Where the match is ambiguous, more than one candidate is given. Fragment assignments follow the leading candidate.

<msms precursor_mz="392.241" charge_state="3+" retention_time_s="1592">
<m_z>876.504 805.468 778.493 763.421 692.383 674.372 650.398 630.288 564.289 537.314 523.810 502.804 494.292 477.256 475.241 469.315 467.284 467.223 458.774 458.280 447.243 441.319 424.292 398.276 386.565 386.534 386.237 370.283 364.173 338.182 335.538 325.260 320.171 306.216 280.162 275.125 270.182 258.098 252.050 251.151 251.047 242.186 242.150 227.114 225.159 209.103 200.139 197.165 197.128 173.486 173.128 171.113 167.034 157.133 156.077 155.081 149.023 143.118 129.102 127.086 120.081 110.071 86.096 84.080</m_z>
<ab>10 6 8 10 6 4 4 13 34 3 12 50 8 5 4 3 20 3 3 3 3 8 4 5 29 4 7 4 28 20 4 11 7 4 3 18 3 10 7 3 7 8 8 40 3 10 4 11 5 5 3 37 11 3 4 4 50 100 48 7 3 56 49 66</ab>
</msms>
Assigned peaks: y2 (227.114), y3 (364.173), y4 (477.256), y5 (564.289), y6 (692.383), y7 (763.421), y8 (876.504), y10++ (523.810), b2 (242.186), b6++ (306.216), y2-H2O (209.103), y6-H2O (674.372), y6-NH3++ (338.182), b2-NH3 (225.159), parent-H2O+++ (386.237), parent-NH3+++ (386.565), int GLA (242.150), int SIHH (475.241), K-NH3 immonium (84.080), L/I immonium (86.096), H immonium (110.071)
Top hit: KLGLAKSIHHA
Chance of being right: 0.99
Runners-up: nothing close
Modified residues: none
Matched intensity: 44%
Cleavages seen: 9 of 10
Source protein: Small ribosomal subunit protein uS4 (RPS9, P46781)
Location: 116-126
Taxon: Homo sapiens
Order taken from the database: H10-A11

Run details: Sample source (organism): Homo sapiens. HLA-I complexes from SK-N-MC/HLA-A*02:01 cells were immunoprecipitated (bb7.2 then w6/32) and acid-eluted. Peptides were fractionated on monolithic C18 RP-HPLC into pools, then analysed label-free on an Orbitrap Fusion. Recorded for this sample: run type: fraction series; strain: SK-N-MC expressing HLA-A*02:01; material: cells; health: Ewing sarcoma; treatment: interferon gamma; dose: 100 IU/mL; time: 24 h; extract: HLA class I peptides (bb7.2 immunoprecipitation); fraction: 3. These are peptides measured without any protease digest. Tandem mass spectra were obtained on Orbitrap Fusion by means of HCD fragmentation.